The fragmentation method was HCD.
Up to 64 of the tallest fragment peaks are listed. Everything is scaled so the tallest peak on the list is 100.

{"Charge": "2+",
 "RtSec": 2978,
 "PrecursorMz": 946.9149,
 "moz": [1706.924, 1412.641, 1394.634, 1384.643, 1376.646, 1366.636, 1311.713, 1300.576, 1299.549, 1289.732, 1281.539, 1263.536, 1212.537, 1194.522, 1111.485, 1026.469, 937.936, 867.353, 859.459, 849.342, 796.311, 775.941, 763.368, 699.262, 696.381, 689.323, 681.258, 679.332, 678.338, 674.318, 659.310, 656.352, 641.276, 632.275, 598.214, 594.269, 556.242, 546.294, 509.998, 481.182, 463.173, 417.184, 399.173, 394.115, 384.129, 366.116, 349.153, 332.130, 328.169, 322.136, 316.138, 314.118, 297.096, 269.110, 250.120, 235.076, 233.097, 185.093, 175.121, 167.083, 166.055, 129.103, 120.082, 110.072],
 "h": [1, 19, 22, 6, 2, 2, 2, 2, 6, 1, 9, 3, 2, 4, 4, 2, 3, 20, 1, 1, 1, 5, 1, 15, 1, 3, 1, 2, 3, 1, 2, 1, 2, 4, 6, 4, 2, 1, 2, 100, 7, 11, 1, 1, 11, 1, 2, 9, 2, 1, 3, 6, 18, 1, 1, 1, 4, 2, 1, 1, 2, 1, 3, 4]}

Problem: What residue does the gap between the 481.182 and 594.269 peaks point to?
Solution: The peaks are 113.087 apart, matching leucine or isoleucine (L/I) with residue mass 113.084.

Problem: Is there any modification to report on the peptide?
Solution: Yes, the peptide has oxidation on M17.

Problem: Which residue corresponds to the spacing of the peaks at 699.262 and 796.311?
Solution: Taking the difference yields 97.049, in agreement with proline (P), residue mass 97.053.

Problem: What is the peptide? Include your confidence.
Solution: TEDHDTPAPFTSIPSMM(ox)
Conf.: highly likely, 95%
Alternatives: none close

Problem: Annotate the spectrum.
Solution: 166.055 y1, 297.096 y2, 384.129 y3, 481.182 y4, 594.269 y5, 1026.469 y9, 598.214 b5, 699.262 b6, 796.311 b7, 867.353 b8, 1111.485 b10, 556.242 b10²⁺, 1299.549 b12, 1412.641 b13, 233.097 y2-CH4SO, 366.116 y3-H2O, 417.184 y4-CH4SO, 463.173 y4-H2O, 681.258 b6-H2O, 849.342 b8-H2O, 1194.522 b11-H2O, 1281.539 b12-H2O, 641.276 b12-H2O²⁺, 1394.634 b13-H2O, 1384.643 a13, 167.083 int PS-H2O, 185.093 int PS, 546.294 int PFTSI, 110.072 imm(H), 120.082 imm(F)

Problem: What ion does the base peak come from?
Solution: What appears at m/z 481.182 is y4, namely the last 4 residues (PSMM), charge 1+.

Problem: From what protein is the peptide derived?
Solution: Zinc finger and BTB domain-containing protein 39 (ZBTB39, O15060), residues 209 to 225.